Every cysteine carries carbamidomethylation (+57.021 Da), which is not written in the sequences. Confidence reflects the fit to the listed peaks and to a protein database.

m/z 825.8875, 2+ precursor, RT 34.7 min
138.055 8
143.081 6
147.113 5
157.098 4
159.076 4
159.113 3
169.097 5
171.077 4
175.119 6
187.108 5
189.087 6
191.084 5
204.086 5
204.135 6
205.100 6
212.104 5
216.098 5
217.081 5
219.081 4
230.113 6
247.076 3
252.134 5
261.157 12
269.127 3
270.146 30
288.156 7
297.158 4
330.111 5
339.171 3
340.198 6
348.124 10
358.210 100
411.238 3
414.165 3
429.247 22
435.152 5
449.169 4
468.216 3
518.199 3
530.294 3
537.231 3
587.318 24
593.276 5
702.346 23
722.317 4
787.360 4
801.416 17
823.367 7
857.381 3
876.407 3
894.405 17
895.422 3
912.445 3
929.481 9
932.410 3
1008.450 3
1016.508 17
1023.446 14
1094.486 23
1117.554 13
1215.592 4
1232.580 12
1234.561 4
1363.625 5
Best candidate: VSTMDTSQVDGTAPGGK (very high)
Modified residues: none | Monoisotopic mass: 1649.7567 Da | Bonds covered: 15 of 16 | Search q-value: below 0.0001 | Protein: Protein 4.1 (EPB41L1, A0A6J2FHI1) | Residues: 1512-1528 | Organism: Zalophus californianus | Observed mass: 1649.760 Da | Stretches of unproven order: V1-S2
Fragment matches: [(358.210, "y4"), (270.146, "b3-H2O"), (587.318, "y7"), (702.346, "y8"), (429.247, "y5"), (801.416, "y9"), (1016.508, "y11"), (1117.554, "y12"), (1232.580, "y13"), (261.157, "y3"), (348.124, "int. TMD"), (929.481, "y10"), (288.156, "b3"), (340.198, "y4-H2O"), (230.113, "int. GTA"), (189.087, "int. ST"), (204.135, "y2"), (187.108, "b2"), (217.081, "int. DT"), (169.097, "b2-H2O"), (216.098, "int. SQ"), (1363.625, "y14"), (147.113, "y1"), (330.111, "int. TMD-H2O"), (212.104, "int. PGG"), (219.081, "int. MD-CO"), (171.077, "int. ST-H2O"), (449.169, "int. TMDT"), (159.076, "int. GT"), (159.113, "a2"), (932.410, "b9-NH3"), (530.294, "y6"), (247.076, "int. MD"), (912.445, "y10-NH3")]

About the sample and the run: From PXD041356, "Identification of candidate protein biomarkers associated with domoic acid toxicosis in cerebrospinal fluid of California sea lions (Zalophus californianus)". Material from Zalophus californianus was analysed. Experimental condition: material: cerebrospinal fluid; setting: stranded animals in rehabilitation, collected post-mortem. Proteins were proteolysed with trypsin. Run on Orbitrap Fusion Lumos.